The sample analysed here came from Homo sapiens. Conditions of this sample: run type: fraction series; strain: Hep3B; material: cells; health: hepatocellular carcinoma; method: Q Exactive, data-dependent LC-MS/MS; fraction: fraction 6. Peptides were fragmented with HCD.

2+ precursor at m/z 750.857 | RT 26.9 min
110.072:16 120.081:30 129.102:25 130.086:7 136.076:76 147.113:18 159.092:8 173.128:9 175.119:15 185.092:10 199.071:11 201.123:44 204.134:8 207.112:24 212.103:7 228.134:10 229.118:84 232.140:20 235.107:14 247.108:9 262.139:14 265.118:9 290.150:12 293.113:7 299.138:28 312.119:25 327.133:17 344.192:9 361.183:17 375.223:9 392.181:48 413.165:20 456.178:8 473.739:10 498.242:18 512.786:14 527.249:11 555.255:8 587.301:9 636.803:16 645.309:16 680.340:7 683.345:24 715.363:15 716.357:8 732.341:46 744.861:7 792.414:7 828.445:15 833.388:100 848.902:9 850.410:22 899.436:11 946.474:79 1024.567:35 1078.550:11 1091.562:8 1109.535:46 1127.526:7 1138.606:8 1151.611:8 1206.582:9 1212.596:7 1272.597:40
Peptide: VEYYLTSFHEGR
Chance of being right: 99%
Modified residues: none
Intensity explained: 64%
Protein: Oxysterol-binding protein-related protein 11 (OSBPL11, Q9BXB4)
Observed mass: 1499.699 Da
Peaks accounted for:
- 175.12: y1
- 232.14: y2
- 361.18: y3
- 498.24: y4
- 645.31: y5
- 732.34: y6
- 833.39: y7
- 946.47: y8
- 473.74: y8++
- 1109.54: y9
- 1272.60: y10
- 636.80: y10++
- 229.12: b2
- 392.18: b3
- 201.12: a2
- 207.11: int. SF-CO
- 235.11: int. SF
- 265.12: int. EY-CO
- 293.11: int. EY
- 299.14: int. YY-CO
- 327.13: int. YY
- 456.18: int. EYY
- 110.07: imm(H)
- 120.08: imm(F)
- 136.08: imm(Y)